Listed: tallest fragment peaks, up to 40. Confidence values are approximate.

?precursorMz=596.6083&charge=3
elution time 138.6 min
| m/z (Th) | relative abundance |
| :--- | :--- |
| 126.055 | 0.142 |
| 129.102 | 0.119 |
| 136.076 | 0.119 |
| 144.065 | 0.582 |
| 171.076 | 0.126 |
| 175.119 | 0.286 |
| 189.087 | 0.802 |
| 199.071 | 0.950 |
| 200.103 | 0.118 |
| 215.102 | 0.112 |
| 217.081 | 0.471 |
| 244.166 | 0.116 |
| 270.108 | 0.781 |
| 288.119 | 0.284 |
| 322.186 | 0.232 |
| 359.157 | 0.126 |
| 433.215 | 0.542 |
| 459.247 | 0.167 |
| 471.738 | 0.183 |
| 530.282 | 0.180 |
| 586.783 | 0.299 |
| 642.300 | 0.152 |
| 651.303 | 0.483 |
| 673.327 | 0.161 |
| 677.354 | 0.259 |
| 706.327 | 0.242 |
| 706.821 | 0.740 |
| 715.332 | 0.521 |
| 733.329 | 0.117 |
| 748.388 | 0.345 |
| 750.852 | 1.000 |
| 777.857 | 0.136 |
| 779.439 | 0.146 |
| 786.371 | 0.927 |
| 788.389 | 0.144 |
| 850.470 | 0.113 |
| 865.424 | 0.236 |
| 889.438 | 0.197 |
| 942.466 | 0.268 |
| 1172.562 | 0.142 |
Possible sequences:
1. DTAAQETEH[Carbamidomethyl]AFAHFR - good
Modified residues: carbamidomethylation on H9; Precursor mass error: +0.4 ppm; Matched intensity: 77%; Bond coverage: 12 of 14; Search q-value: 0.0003; Observed mass: 1786.803 Da; Order taken from the database: D1-T2, T7-E8
Matched peaks:
y1	175.12
y2	322.19
y3	459.25
y4	530.28
y5	677.35
y6	748.39
y7	942.47
y7²⁺	471.74
y9	1172.56
y9²⁺	586.78
y10²⁺	651.30
y11²⁺	715.33
y12²⁺	750.85
y13²⁺	786.37
b2	217.08
b3	288.12
b4	359.16
y10-H2O²⁺	642.30
y11-H2O²⁺	706.33
y11-NH3²⁺	706.82
y13-NH3²⁺	777.86
b2-H2O	199.07
b3-H2O	270.11
a2	189.09
int. AQ	200.10

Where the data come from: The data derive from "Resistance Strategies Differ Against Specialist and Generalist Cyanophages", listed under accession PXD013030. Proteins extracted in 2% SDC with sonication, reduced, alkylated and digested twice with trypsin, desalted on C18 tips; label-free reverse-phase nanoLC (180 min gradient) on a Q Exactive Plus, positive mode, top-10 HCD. Experimental condition: organism: Synechococcus; treatment: cyanophage infection. Proteins were digested with trypsin. Acquired with HCD fragmentation.